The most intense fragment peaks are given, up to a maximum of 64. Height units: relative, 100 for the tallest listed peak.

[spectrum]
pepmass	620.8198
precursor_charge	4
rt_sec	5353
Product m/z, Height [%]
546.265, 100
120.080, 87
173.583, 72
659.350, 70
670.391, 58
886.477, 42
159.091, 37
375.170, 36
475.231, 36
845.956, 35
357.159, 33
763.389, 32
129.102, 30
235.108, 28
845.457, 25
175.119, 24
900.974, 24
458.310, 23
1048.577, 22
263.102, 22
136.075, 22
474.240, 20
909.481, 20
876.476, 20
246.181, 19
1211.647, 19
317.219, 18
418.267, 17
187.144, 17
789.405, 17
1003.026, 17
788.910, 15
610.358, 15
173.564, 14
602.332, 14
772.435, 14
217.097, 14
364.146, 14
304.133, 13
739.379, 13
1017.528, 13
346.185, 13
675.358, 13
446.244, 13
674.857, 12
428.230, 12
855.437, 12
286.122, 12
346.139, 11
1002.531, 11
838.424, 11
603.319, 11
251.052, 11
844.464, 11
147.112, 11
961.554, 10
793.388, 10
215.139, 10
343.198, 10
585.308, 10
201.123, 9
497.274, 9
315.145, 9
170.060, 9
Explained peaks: {"y1 +R": 175.119, "y4 +GLL": 458.310, "y6 +PD": 670.391, "y8 +YK": 961.554, "y9 +S": 1048.577, "y10 +Y": 1211.647, "y11^2+ +H": 674.857, "y12^2+ +E": 739.379, "y13^2+ +V": 788.910, "y14^2+ +L": 845.457, "y15^2+ +Q": 909.481, "y16^2+ +W": 1002.531, "b2 +FD": 263.102, "b3 +T": 364.146, "y15-17^2+": 900.974, "b3-18": 346.139, "a2": 235.108, "internal-LWQ": 428.230, "immonium F": 120.080, "immonium Y": 136.075, "immonium W": 159.091, "y11^2+ iso1": 675.358, "y13^2+ iso1": 789.405, "y14^2+ iso1": 845.956, "y16^2+ iso1": 1003.026}
Proposed sequence: FDTLWQLVEHYSYKPDGLLR (confidence 99%)
Molecular formula: C117H170N28O32
Error: -1.4 ppm
Explained intensity: 41%
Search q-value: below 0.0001
Source protein: Tyrosine-protein kinase SYK (Syk, P48025)
Residues: 233-252
Species: Mus musculus
Order not shown by the fragments: F1-D2, Y13-K14, P15-D16, G17-L19
Apparently also in the isolation window: FSPLTANLMNLLAENGR, charge 3, m/z 620.99; its peaks: y3 346.185, y4 475.231, y5 546.265, y6 659.350, y7 772.435, b8 844.464, y8 886.477

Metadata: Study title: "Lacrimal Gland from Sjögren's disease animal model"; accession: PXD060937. Sample from Mus musculus. Conditions of this sample: material: lacrimal gland; strain: NOR/LtJ (NOD-derived); health: Sjögren's disease model (dry eye); time: 38 weeks of age; extract: urea lysate, S-Trap tryptic digest. The enzyme used for digestion was trypsin. Peptides were fragmented with HCD and the spectra were recorded on Orbitrap Fusion ETD.